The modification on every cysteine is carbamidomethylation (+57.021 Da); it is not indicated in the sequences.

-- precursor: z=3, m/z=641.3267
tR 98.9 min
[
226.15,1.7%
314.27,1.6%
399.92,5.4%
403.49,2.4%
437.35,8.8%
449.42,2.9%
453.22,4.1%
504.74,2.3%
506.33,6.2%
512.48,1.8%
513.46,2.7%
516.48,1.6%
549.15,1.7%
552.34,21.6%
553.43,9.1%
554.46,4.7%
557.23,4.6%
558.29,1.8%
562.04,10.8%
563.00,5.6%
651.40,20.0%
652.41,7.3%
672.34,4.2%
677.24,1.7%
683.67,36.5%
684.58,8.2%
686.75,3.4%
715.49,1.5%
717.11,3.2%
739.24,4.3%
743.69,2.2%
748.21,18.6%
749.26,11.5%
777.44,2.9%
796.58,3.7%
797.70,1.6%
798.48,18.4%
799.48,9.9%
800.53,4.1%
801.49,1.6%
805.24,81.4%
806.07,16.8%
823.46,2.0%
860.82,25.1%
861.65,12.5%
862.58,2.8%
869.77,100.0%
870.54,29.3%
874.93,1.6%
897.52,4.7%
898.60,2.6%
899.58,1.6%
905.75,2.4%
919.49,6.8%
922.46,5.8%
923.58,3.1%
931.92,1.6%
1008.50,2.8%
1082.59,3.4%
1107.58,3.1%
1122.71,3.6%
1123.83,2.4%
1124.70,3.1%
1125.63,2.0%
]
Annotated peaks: y14++ at 869.77 | y13++ at 805.24 | y11++ at 683.67 | y14-H2O++ or y14-NH3++ at 860.82 | y4 at 552.34 | y5 at 651.40 | y12++ at 748.21 | y6 at 798.48 | y9++ at 562.04 | y6 isotope at 799.48 | y4 isotope at 553.43 | y3 at 437.35 | y5 isotope at 652.41 | y6++ at 399.92 | b5 at 557.23 | b6 at 672.34 | y9 at 1122.71 | b10-NH3 at 1107.58 | b10 at 1124.70 | y9 isotope at 1123.83 | b10 isotope at 1125.63 | b5 isotope at 558.29 | b3 at 314.27
Top hit: ALENEDKPQVFVDYVR - 0.99
Modified residues: none; Intensity explained: 68%; From protein: VWFA domain-containing protein (B9G79_15300, A0A1Z3NBI4); Protein positions: 232-247; Neutral mass: 1920.958 Da; Order not shown by the fragments: A1-L2, P8-V10, Y14-R16

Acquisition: Conditions of this sample: organism: Bdellovibrio bacteriovorus; material: cells; extract: sucrose gradient top fraction (soluble cytosolic proteins); method: LTQ Orbitrap Velos, CID, 120 min stepped gradient. Digestion of the proteins employed trypsin. These are CID spectra. Fragment masses are of low resolution, good to about 0.5 m/z.